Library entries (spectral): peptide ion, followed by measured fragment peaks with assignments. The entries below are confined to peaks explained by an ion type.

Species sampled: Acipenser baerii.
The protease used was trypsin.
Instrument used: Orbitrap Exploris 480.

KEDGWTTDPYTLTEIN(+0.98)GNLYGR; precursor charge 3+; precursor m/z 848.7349
-----
1) 136.076   13 "Imm-Y"
2) 159.092   10 "Imm-W"
3) 232.140   16 "y2"
4) 344.159   16 "internal PYT-18"
5) 362.172   8 "internal PYT"
6) 395.204   16 "y3"
7) 508.288   9 "y4"
8) 616.272   17 "b5"
9) 622.333   8 "y5"
10) 679.353   68 "y6"
11) 717.321   8 "b6"
12) 794.379   100 "y7"
13) 818.366   12 "b7"
14) 907.464   87 "y8"
15) 915.385   11 "b8-18"
16) 933.395   80 "b8"
17) 1018.489   9 "y9-18"
18) 1030.451   18 "b9"
19) 1036.505   62 "y9"
20) 1119.538   8 "y10-18"
21) 1137.553   71 "y10"
22) 1193.512   39 "b10"
23) 1250.635   20 "y11"
24) 1276.550   45 "b11-18"
25) 1294.559   30 "b11"
26) 1351.684   13 "y12"
27) 1389.629   10 "b12-18"
28) 1407.648   15 "b12"
29) 1490.686   12 "b13-18"
-----
Est. probability: 0.99